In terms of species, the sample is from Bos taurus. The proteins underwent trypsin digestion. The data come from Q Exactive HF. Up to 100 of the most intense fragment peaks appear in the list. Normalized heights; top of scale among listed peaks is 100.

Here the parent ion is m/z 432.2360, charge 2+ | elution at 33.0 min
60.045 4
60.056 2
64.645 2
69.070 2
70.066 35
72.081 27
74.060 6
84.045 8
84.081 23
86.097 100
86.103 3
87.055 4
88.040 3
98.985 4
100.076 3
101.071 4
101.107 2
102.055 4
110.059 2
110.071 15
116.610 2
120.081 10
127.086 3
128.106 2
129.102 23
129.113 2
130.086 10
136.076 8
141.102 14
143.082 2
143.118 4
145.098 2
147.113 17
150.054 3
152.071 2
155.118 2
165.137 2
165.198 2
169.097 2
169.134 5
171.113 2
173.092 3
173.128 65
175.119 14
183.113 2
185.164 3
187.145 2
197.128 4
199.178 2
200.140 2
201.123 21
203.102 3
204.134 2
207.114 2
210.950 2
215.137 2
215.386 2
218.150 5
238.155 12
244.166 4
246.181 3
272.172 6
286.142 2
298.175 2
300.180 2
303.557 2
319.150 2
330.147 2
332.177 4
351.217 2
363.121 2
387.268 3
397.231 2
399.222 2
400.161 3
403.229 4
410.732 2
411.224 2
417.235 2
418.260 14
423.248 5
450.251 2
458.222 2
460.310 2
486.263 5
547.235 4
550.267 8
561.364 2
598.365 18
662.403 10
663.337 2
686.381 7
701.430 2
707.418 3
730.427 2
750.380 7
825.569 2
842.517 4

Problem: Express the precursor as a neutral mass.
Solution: 862.457 Da, i.e. (m/z − 1.00728) × 2.

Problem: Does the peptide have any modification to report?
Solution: Yes, record oxidation on M4.

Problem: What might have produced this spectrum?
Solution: ISIM[Oxidation]VER 0.95

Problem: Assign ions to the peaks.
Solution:
60.045	immonium S
72.081	immonium V
84.045	immonium E-18
86.097	immonium L/I
102.055	immonium E
129.113	immonium R
173.128	a2
175.119	y1
183.113	b2-18
201.123	b2
300.180	y5-64^2+
332.177	y5^2+
403.229	y3
486.263	y4-64
550.267	y4
686.381	y6-64
750.380	y6

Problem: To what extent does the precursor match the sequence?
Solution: With a calculated m/z of 432.2364, the error comes to -0.9 ppm.

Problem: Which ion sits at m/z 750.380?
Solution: m/z 750.380 is labelled y6, which refers to the last 6 residues (SIMVER), charge 1+.